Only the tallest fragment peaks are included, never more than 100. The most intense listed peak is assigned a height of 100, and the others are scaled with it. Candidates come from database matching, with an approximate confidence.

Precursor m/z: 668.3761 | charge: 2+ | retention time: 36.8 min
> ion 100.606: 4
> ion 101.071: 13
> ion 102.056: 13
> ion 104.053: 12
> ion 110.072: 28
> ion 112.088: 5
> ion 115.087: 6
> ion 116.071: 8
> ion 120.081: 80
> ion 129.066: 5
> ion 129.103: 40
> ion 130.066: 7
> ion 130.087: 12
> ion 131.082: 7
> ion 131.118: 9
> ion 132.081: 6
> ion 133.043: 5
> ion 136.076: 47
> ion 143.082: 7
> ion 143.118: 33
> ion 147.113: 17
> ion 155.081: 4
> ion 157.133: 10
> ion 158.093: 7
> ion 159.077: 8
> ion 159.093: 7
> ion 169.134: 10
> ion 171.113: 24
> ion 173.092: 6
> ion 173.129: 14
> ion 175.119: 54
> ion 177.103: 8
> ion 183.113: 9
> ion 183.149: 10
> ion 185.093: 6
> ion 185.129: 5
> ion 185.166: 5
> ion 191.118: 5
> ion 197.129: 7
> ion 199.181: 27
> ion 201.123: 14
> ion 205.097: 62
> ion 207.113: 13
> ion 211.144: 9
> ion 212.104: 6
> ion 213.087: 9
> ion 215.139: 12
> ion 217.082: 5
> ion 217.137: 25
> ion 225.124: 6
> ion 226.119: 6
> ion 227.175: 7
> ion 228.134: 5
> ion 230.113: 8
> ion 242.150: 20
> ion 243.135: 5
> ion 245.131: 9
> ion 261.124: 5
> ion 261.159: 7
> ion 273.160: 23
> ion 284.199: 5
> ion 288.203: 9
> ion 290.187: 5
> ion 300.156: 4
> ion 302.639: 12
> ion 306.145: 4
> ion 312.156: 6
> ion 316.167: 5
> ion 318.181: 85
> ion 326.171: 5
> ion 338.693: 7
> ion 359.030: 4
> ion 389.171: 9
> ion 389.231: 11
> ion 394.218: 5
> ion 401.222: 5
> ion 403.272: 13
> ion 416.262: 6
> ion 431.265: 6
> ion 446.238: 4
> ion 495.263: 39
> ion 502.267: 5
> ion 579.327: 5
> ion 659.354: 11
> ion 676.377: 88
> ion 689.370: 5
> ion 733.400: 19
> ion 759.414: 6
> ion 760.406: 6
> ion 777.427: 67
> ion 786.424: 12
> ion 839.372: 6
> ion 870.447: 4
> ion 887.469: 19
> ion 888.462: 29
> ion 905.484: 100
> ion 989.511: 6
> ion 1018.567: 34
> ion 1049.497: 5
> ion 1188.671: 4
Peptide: FGLIQTPYQLR
Confidence: confident
Modifications: none | Molecular formula: C63H98N16O16 | Precursor mass error: +2.2 ppm | Bond coverage: 10 of 10 | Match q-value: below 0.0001 | Species: Echinococcus multilocularis | Precursor neutral mass: 1334.738 Da
Ions assigned: y7 905.484; y5 676.377; b3 318.181; imm(F) 120.081; y6 777.427; b2 205.097; y1 175.119; imm(Y) 136.076; y8 1018.567; int(GL-CO) 143.118; y7-NH3 888.462; int(LI-CO) 199.181; int(GL) 171.113; int(IQ) 242.150; y7-H2O 887.469; a4 403.272; imm(Q) 101.071; y5-NH3 659.354; y2 288.203; a2 177.103; int(QT) 230.113; int(LI) 227.175; y1-NH3 158.093; y5++ 338.693; b4 431.265; y6-NH3 760.406; y6-H2O 759.414; int(QT-H2O) 212.104; y3 416.262; y4 579.327; int(PYQL) 502.267; imm(R-NH3) 112.088; a3 290.187; int(PY) 261.124; int(GLI) 284.199; y10 1188.671

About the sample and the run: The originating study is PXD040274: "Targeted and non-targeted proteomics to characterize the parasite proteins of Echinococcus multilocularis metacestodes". Organism(s): Echinococcus multilocularis. Proteins were cut into peptides with trypsin. Fragmentation technique: HCD.